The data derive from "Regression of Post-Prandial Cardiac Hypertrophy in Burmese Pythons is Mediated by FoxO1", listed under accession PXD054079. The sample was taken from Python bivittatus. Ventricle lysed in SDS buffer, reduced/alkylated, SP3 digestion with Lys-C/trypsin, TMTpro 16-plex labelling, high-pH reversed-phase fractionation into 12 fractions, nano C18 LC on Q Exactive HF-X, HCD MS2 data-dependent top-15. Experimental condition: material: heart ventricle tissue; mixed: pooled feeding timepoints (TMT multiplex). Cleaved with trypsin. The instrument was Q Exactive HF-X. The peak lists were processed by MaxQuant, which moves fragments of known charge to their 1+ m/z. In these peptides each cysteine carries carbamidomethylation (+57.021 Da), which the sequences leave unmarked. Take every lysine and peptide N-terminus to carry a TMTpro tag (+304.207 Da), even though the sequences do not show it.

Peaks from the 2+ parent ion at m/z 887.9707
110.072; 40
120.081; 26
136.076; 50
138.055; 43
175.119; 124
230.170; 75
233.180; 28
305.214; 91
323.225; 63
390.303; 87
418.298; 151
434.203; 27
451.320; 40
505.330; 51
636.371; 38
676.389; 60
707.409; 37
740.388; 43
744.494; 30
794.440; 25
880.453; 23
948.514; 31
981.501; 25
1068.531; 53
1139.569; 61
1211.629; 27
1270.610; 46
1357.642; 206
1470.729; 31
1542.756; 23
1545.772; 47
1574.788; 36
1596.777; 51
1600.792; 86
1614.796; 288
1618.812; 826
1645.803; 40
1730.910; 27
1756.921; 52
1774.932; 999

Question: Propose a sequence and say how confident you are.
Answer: ISMASTATGSIFER
ID confidence: confident, 99%

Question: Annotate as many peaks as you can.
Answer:
120.081: immonium F
175.119: y1+
305.214: whole tag
390.303: a1+
418.298: b1+
434.203: y3-NH3+
505.330: b2+
636.371: b3+
707.409: b4+
794.440: b5+
880.453: y8+
948.514: b7-H2O+
981.501: y9+
1068.531: y10+
1139.569: y11+
1211.629: b10+
1270.610: y12+
1357.642: y13+
1774.932: precursor+

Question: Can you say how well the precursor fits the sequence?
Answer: +0.7 ppm, based on a calculated m/z of 887.9701.

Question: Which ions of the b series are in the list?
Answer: b1, b2, b3, b4, b5 and b10.

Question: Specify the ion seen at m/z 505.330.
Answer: The peak at m/z 505.330 is b2+: the first 2 residues (IS), charge 1+.

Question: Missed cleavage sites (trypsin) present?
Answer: Missed cleavages: none.